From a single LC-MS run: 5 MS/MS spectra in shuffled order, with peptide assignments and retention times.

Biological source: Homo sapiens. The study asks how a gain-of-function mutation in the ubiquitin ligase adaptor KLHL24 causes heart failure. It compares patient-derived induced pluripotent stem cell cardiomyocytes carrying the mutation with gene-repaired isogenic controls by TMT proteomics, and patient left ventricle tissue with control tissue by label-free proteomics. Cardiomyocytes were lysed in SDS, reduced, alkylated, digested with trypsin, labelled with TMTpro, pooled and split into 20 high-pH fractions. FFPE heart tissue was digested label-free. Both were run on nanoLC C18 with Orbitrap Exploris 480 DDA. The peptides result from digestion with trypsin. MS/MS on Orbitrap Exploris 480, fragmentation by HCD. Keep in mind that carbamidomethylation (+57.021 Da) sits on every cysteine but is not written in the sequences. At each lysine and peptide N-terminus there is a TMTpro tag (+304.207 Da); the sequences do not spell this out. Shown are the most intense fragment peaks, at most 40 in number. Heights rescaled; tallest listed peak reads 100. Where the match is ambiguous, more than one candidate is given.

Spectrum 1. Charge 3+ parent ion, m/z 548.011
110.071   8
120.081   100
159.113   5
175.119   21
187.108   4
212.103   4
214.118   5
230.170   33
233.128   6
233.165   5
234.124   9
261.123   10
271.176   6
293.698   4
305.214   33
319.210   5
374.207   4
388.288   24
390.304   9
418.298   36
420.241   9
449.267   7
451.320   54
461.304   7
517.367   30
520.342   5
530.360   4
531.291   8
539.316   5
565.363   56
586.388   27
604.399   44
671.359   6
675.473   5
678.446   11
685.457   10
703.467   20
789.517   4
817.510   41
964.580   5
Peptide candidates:
1) LVSVNFINK (prob. 99%)
Peak identities:
451.320 y1
565.363 y2
678.446 y3
418.298 b1
517.367 b2
604.399 b3
703.467 b4
817.510 b5
964.580 b6
586.388 b3-H2O
685.457 b4-H2O
390.304 a1
675.473 a4
789.517 a5
159.113 internal-VS-CO
187.108 internal-VS
214.118 internal-VN
120.081 immonium F
305.214 intact tag
Elution time: 109.9 minutes

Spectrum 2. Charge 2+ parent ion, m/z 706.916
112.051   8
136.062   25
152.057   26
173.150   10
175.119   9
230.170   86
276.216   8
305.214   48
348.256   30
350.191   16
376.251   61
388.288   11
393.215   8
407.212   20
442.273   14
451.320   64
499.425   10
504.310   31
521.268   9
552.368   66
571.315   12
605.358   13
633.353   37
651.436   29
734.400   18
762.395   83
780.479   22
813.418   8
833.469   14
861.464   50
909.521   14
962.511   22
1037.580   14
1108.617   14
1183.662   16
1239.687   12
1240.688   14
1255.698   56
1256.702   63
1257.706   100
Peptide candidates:
1) AQEEVTK (prob. 99%)
Peak identities:
451.320 y1
552.368 y2
651.436 y3
780.479 y4
909.521 y5
1037.580 y6
376.251 b1
504.310 b2
633.353 b3
762.395 b4
861.464 b5
962.511 b6
348.256 a1
605.358 a3
734.400 a4
833.469 a5
305.214 intact tag
Elution time: 60.0 minutes

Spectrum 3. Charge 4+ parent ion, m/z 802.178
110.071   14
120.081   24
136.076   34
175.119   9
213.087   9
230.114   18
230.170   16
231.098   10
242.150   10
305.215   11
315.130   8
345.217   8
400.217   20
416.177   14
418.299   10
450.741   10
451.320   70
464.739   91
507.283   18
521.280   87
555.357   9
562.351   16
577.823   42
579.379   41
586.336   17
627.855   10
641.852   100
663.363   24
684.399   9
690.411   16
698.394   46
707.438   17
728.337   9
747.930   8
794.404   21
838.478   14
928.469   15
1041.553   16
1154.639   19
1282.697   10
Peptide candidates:
1) LHEDELLQLVTQADVETEMQQK (prob. 99%)
Peak identities:
451.320 y1
579.379 y2
707.438 y3
838.478 y4
418.299 b1
555.357 b2
684.399 b3
400.217 b4++
928.469 b5
464.739 b5++
1041.553 b6
521.280 b6++
1154.639 b7
577.823 b7++
1282.697 b8
641.852 b8++
698.394 b9++
747.930 b10++
562.351 y2-NH3
690.411 y3-NH3
213.087 internal-ET-H2O
230.114 internal-TQ
231.098 internal-ET
242.150 internal-LQ
315.130 internal-QAD
416.177 internal-TQAD
110.071 immonium H
305.215 intact tag
Elution time: 125.8 minutes

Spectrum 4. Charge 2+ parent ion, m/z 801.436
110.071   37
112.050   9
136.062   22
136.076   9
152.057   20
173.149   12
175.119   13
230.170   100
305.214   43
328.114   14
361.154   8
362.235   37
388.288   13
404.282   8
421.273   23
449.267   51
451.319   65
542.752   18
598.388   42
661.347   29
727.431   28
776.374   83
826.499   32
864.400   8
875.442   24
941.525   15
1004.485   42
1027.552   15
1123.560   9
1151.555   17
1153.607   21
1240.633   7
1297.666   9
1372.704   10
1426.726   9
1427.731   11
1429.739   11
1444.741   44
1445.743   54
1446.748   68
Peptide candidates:
1) GSPDDVEFK (prob. 99%)
Peak identities:
451.319 y1
598.388 y2
727.431 y3
826.499 y4
941.525 y5
1153.607 y7
1240.633 y8
362.235 b1
449.267 b2
661.347 b4
776.374 b5
875.442 b6
1004.485 b7
1151.555 b8
421.273 a2
1123.560 a8
328.114 internal-PDD
305.214 intact tag
Elution time: 80.4 minutes

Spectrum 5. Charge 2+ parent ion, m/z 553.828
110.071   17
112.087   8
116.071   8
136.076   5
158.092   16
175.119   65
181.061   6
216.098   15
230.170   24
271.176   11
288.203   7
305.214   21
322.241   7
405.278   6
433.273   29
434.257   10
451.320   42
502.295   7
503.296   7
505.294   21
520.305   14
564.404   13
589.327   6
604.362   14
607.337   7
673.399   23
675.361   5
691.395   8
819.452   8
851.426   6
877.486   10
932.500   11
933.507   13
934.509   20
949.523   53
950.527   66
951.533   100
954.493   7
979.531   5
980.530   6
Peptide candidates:
1) EAVSQLR (prob. 99%)
Peak identities:
175.119 y1
288.203 y2
503.296 y4
673.399 y6
434.257 b1
505.294 b2
604.362 b3
691.395 b4
819.452 b5
158.092 y1-NH3
271.176 y2-NH3
112.087 immonium R-NH3
305.214 intact tag
Elution time: 59.5 minutes